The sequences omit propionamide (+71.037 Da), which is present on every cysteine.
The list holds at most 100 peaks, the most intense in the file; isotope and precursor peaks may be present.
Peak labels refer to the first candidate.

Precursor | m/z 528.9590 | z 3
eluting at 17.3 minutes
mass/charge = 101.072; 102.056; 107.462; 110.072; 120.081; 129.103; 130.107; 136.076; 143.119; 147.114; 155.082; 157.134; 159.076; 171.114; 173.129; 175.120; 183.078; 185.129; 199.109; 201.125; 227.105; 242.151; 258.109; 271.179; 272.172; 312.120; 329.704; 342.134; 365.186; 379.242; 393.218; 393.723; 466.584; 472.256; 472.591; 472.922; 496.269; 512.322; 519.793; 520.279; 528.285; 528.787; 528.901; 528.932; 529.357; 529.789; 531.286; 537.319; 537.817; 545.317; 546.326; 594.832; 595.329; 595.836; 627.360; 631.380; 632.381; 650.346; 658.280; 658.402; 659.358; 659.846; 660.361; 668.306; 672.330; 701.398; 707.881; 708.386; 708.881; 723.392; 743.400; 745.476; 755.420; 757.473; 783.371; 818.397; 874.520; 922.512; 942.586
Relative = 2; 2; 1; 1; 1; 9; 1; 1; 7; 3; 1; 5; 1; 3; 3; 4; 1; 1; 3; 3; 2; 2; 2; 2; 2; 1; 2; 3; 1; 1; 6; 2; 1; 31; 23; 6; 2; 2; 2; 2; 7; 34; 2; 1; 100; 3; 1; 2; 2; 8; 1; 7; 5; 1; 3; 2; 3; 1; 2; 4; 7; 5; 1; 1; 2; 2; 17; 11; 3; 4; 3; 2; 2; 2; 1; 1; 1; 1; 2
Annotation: 175.12 y1, 545.32 y5, 658.40 y6, 329.70 y6^2, 757.47 y7, 379.24 y7^2, 942.59 y9, 537.32 y10^2, 594.83 y11^2, 659.36 y12^2, 707.88 y13^2, 472.26 y13^3, 743.40 y14^2, 171.11 b2, 650.35 y12-H2O^2, 143.12 a2, 342.13 internal PED, 101.07 imm(Q), 102.06 imm(E), 472.59 y13^3 iso1, 472.92 y13^3 iso2, 537.82 y10^2 iso1, 546.33 y5 iso1, 595.33 y11^2 iso1, 595.84 y11^2 iso2, 708.39 y13^2 iso1, 708.88 y13^2 iso2
Suggested sequence: VAPEDMGKVIGKQGR
Certainty: 99%
Elemental formula: C67H117N21O21S
Calculated monoisotopic mass: 1583.8454 Da
Precursor mass error: +6.2 ppm
Precursor neutral mass: 1583.855 Da

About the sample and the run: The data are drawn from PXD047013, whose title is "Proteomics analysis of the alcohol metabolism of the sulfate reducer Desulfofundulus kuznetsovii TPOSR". The sample originates from Desulfofundulus sp. TPOSR. The sample: strain: TPOSR (DSM 110707); genome: GCF_011393055.1; material: cells; treatment: lactate (20 mM) as electron donor; time: mid-exponential phase. Proteins were proteolysed with trypsin. The peptide ions were fragmented by HCD; the mass spectrometer was Orbitrap Exploris 480.